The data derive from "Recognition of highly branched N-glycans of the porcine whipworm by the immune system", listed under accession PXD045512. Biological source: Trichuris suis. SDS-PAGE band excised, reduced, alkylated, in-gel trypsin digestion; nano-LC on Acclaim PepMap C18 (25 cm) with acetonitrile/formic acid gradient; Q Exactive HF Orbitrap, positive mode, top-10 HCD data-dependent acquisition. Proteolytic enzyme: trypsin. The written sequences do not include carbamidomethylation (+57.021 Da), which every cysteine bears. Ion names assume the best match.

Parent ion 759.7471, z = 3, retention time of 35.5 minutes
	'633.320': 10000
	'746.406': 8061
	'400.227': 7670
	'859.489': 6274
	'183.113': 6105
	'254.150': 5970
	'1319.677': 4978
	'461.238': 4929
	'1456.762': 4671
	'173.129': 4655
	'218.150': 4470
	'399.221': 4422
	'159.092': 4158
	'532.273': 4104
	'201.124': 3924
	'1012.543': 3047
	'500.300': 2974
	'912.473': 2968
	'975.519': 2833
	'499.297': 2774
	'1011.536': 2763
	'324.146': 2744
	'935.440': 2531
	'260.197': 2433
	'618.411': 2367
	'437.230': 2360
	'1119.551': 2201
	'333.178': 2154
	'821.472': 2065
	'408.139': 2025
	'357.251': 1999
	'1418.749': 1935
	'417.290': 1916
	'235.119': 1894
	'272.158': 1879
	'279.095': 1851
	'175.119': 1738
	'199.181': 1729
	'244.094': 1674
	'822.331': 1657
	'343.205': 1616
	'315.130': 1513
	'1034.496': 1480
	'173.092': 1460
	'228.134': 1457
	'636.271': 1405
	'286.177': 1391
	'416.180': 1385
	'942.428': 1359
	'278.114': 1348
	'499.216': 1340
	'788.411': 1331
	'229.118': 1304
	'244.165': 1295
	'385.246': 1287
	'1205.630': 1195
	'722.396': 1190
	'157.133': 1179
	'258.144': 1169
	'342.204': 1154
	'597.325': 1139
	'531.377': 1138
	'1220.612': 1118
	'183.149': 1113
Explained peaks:
218.150,y2
333.178,y3
461.238,y5
532.273,y6
633.320,y7
746.406,y8
859.489,y9
1456.762,y15
201.124,b2
272.158,b3
385.246,b4
821.472,b7
1205.630,b11
1319.677,b12
1418.749,b13
788.411,y16-H2O 2+
183.113,b2-H2O
254.150,b3-H2O
173.129,a2
244.165,a3
357.251,a4
173.092,int. TA
235.119,int. HP
244.094,int. GAD
286.177,int. TAI
315.130,int. AGAD
324.146,int. WH
437.230,int. LWH
499.216,int. PTAN[Deamidated]N
159.092,Imm-W
Putative IDs:
#1 VTAILWHPTAN[Deamidated]NVLLTAGADAK (80%)
#2 VTAILWHPTANN[Deamidated]VLLTAGADAK (15%)